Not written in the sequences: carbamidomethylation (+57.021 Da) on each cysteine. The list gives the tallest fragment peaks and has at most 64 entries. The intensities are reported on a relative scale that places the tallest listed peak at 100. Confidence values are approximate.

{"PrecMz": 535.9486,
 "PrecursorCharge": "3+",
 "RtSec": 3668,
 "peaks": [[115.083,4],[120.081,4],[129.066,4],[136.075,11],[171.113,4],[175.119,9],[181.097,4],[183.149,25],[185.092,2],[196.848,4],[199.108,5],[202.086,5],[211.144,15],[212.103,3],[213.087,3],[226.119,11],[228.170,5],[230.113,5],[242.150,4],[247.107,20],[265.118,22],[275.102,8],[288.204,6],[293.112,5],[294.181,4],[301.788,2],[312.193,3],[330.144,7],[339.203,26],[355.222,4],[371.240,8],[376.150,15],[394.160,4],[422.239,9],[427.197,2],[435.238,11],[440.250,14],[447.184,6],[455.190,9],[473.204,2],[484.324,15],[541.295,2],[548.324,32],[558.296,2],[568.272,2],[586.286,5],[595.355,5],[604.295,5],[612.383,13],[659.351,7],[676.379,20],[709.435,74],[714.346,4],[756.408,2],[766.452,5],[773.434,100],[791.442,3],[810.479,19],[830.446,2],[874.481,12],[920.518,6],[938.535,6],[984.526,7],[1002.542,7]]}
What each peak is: {"y1 +R": 175.119, "y2 +L": 288.204, "y3 +M[+15.9949]": 435.238, "y4 +L": 548.324, "y5 +Q": 676.379, "y6 +P": 773.434, "y7 +T": 874.481, "y8 +Q": 1002.542, "b2 +EY": 293.112, "b3 +T": 394.160, "b5 +PL": 604.295, "y3-CH4SO": 371.240, "y4-CH4SO": 484.324, "y5-CH4SO": 612.383, "y5-NH3": 659.351, "y6-CH4SO": 709.435, "y6-NH3": 756.408, "y7-CH4SO": 810.479, "y8-CH4SO": 938.535, "y8-H2O": 984.526, "b2-H2O": 275.102, "b3-H2O": 376.150, "b4-H2O": 473.204, "b5-H2O": 586.286, "b6-H2O": 714.346, "a2": 265.118, "internal TP-CO": 171.113, "internal TP-H2O": 181.097, "internal PL-CO": 183.149, "internal TP": 199.108, "internal PL": 211.144, "internal QT-H2O": 212.103, "internal PQ": 226.119, "internal QT": 230.113, "internal LQ": 242.150, "internal TPL-H2O": 294.181, "internal TPL": 312.193, "internal PLQ": 339.203, "internal TPLQ": 440.250, "Y immonium": 136.075}
Possible peptides: {"EYTPLQTPQLM[+15.9949]LR": "very high"}
Modifications: oxidation on M11
Formula: C71H116N18O22S
Calculated mass: 1604.8232 Da
Matched intensity: 82%
Cleavages seen: 10 of 12
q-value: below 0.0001
Source protein: serine--tRNA ligase (SMACR_07013, A0A8S8ZA81)
Organism: Sordaria macrospora
Neutral mass: 1604.824 Da
Residues the ladder does not order: E1-Y2, P4-L5

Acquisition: The sample analysed here came from Sordaria macrospora. Sample conditions: strain: R19027 (wild type); genotype: wild type; genome: PRJNA391581; material: mycelium; time: 7 days; medium: BMM liquid medium; method: trypsin digestion, pH 8. Protease used: trypsin.